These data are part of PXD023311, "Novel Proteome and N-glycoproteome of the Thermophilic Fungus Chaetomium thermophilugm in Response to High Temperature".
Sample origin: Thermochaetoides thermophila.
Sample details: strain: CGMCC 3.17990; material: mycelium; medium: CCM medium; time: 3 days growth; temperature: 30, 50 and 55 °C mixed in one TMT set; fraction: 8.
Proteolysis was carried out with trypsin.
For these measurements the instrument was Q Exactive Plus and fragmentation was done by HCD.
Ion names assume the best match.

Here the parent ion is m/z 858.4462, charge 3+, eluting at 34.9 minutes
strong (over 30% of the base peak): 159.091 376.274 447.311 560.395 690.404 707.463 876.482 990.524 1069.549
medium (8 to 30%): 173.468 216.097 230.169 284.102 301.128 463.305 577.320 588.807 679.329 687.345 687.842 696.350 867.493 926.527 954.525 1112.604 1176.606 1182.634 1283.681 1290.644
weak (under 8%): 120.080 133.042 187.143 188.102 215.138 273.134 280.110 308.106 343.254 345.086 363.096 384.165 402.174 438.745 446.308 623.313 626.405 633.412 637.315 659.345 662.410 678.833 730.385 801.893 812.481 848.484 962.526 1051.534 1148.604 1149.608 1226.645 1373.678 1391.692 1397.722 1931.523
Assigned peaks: y1 (376.27) | y2 (447.31) | y3 (560.40) | y4 (707.46) | y5 (867.49) | y6 (954.53) | y7 (1069.55) | y8 (1182.63) | y9 (1283.68) | y10 (1397.72) | b1 (343.25) | b3 (577.32) | b4 (690.40) | b5 (876.48) | b6 (990.52) | b7 (1176.61) | b8 (1290.64) | b9 (1391.69) | y7-H2O (1051.53) | b4-CH4SO (626.41) | b5-CH4SO (812.48) | b6-CH4SO (926.53) | b7-CH4SO (1112.60) | b8-CH4SO (1226.65) | b9-H2O (1373.68) | a4 (662.41) | a5 (848.48) | a6 (962.53) | a7 (1148.60) | int(TI-CO) (187.14) | int(NT-CO) (188.10) | int(TI) (215.14) | int(NT) (216.10) | int(WN-CO) (273.13) | int(C(cam)F-CO) (280.11) | int(WN) (301.13) | int(C(cam)F) (308.11) | int(DSC(cam)-H2O) (345.09) | int(DSC(cam)) (363.10) | int(WNT-H2O) (384.17) | int(WNT) (402.17) | imm(F) (120.08) | imm(C(cam)) (133.04) | imm(W) (159.09) | cleaved tag (230.17) | a7 isotope (1149.61)
Peptide: (tmt)-ISM(ox)LWNWNTIDSC(cam)FIAK(tmt)
ID confidence: very high, 99%
Chemical formula: C112[13C]8H183N25[15N]2O31S2
Error: -2.2 ppm
Share of listed intensity explained: 84%